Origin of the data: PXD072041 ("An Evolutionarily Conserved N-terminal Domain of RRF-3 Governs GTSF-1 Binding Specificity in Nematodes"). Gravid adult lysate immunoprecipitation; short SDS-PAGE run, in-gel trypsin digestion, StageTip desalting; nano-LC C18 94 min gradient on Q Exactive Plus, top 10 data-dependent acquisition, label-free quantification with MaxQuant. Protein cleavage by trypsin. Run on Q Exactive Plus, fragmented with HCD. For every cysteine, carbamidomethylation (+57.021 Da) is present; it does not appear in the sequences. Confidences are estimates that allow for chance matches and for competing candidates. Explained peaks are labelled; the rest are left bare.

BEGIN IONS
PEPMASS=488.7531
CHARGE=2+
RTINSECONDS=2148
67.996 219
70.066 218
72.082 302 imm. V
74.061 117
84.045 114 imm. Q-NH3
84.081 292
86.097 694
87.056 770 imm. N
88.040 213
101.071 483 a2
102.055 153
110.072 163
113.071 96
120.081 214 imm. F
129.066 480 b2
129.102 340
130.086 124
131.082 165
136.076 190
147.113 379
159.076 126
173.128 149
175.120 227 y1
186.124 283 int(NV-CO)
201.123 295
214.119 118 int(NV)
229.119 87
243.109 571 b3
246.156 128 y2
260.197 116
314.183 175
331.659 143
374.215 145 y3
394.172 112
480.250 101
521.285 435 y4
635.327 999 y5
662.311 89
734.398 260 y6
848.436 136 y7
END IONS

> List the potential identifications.
GANVNFQAR [confident]

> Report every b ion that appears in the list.
b2 and b3.

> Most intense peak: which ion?
m/z 635.327 is assigned as y5, that is, the last 5 residues (NFQAR), charge 1+.

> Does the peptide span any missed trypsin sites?
None.

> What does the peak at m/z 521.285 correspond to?
m/z 521.285 is identified as y4, representing the last 4 residues (FQAR), charge 1+.